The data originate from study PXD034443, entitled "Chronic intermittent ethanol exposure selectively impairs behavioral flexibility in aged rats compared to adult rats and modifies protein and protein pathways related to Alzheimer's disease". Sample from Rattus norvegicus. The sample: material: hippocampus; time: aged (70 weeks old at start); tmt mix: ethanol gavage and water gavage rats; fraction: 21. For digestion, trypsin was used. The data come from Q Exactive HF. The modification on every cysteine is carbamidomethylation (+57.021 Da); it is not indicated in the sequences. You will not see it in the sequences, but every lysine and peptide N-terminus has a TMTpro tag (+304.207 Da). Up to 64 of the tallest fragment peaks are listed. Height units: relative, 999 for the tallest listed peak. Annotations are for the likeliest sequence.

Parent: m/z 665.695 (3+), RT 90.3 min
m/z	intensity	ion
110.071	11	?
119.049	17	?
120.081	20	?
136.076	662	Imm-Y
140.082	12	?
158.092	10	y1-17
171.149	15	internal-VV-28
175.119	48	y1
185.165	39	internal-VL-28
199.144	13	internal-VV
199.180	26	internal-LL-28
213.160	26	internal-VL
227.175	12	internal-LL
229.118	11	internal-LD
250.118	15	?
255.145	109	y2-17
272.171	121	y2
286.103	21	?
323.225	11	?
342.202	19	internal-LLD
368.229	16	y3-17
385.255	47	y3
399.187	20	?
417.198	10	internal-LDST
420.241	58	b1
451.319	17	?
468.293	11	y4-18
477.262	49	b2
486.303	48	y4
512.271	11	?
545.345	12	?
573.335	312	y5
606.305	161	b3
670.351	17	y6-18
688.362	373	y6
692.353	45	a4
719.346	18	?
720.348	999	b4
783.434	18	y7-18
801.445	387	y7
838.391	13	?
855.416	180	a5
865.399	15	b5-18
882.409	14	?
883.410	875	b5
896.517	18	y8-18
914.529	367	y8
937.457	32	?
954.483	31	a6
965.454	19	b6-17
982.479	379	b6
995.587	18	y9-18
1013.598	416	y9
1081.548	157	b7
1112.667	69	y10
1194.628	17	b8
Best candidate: DGENYVVLLDSTLPR
Probability correct: 0.99
Alternatives: nothing close
PTMs: only the fixed ones
Chemical formula: C82[13C]7H144N20[15N]2O29
Explained intensity: 96%
Cleavages seen: 14 of 14
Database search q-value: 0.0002
Protein's organism: Rattus norvegicus
Neutral mass: 1994.063 Da
Order not fixed by the main ion series: none